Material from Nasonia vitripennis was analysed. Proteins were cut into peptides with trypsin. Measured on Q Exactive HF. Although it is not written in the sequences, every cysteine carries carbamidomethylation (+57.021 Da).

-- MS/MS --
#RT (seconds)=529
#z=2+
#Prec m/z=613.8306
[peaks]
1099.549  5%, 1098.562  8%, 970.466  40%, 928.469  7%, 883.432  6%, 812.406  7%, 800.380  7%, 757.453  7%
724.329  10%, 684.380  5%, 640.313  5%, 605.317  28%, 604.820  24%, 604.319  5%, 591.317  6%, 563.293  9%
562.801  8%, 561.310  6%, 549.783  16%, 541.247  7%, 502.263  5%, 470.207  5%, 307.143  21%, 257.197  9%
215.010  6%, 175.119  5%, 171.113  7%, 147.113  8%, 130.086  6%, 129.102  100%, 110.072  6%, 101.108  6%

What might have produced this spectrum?
KKSATAVAYCK (0.99)

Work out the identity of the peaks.
- 101.108: a1+
- 129.102: y1-H2O+
- 130.086: y1-NH3+
- 147.113: y1+
- 171.113: AV internal
- 257.197: b2+
- 307.143: y2+
- 470.207: y3+
- 541.247: y4+
- 549.783: y10++
- 604.820: prec-H2O++
- 605.317: prec-NH3++
- 640.313: y5+
- 757.453: b8+
- 812.406: y7+
- 883.432: y8+
- 970.466: y9+
- 1098.562: y10+

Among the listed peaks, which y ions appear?
y1, y2, y3, y4, y5, y7, y8, y9 and y10.

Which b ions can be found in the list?
b2 and b8.

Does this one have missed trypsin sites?
2 in total, after K1 and K2.

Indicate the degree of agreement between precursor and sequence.
We calculate m/z 613.8317, so the error is -1.8 ppm.